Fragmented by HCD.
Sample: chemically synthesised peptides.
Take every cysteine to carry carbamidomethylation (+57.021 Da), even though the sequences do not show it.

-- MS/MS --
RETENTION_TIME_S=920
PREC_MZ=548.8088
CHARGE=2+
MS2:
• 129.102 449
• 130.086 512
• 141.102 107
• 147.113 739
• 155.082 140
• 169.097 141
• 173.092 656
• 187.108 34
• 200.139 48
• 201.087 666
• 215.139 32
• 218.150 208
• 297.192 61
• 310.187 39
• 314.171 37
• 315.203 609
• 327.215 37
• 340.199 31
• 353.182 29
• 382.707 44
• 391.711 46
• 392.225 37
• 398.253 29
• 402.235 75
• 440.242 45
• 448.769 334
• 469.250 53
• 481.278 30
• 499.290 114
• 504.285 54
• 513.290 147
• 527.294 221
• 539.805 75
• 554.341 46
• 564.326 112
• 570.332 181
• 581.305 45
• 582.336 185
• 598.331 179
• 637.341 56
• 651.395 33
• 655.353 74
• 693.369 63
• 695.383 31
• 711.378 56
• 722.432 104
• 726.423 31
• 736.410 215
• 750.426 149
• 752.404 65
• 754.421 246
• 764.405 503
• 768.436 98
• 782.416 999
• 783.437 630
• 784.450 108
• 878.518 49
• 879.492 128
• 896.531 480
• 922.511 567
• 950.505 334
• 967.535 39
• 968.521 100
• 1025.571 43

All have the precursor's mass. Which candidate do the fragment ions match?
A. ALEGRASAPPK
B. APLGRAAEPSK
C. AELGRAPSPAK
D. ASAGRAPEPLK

C (AELGRAPSPAK). For the b and y ions, the match counts are 12 for A, 5 for B, 20 for C and 4 for D.

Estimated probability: 99%
Peaks accounted for: {"y1-H2O": 129.102, "y1-NH3": 130.086, "internal AP-CO": 141.102, "y1": 147.113, "internal AP": 169.097, "a2": 173.092, "y2-H2O": 200.139, "b2": 201.087, "y2": 218.150, "y3-H2O": 297.192, "b3": 314.171, "y3": 315.203, "internal LGR": 327.215, "b4-H2O": 353.182, "b8-H2O 2+": 382.707, "b8 2+": 391.711, "y8 2+": 392.225, "internal LGRA": 398.253, "y4": 402.235, "b9 2+": 440.242, "y9 2+": 448.769, "y5-H2O": 481.278, "y5": 499.290, "y10-H2O 2+": 504.285, "y10 2+": 513.290, "b5": 527.294, "precursor-H2O 2+": 539.805, "a6": 570.332, "b6-NH3": 581.305, "b6": 598.331, "b7": 695.383, "y7": 726.423, "a8": 754.421, "b8-H2O": 764.405, "b8": 782.416, "y9-H2O": 878.518, "y9": 896.531, "a10": 922.511, "b10": 950.505, "y10": 1025.571}